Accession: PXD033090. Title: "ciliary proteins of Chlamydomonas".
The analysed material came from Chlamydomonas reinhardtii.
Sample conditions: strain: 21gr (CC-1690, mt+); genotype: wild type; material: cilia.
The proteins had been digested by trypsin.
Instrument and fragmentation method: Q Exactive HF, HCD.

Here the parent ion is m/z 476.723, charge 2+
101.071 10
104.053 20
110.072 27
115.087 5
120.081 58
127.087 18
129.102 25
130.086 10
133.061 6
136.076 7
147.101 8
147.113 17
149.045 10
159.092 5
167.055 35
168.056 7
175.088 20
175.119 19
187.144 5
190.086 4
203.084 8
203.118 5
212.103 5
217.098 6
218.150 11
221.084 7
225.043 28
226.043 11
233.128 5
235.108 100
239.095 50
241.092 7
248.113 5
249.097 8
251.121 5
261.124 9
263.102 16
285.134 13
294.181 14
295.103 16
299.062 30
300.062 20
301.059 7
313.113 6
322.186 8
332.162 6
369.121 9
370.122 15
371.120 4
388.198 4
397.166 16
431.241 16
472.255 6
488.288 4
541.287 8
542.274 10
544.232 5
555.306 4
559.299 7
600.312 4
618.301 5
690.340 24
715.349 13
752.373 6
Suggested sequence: DFMQHFK (98%)
PTMs: none
Molecular formula: C44H61N11O11S
Theoretical neutral mass: 951.4273 Da
Matched intensity: 43%
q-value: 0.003
Protein: Calpain catalytic domain-containing protein (CHLRE_17g728300v5, A0A2K3CQR8)
Position in protein: 383-389
Protein's organism: Chlamydomonas reinhardtii
Residues whose order the peaks leave open: D1-F2
Marked peaks: 101.07 imm. Q, 104.05 imm. M, 110.07 imm. H, 120.08 imm. F, 129.10 y1-H2O, 130.09 y1-NH3, 147.11 y1, 235.11 a2, 263.10 b2, 294.18 y2, 397.17 internal MQH, 431.24 y3, 541.29 y4-H2O, 542.27 y4-NH3, 544.23 internal FMQH, 559.30 y4, 690.34 y5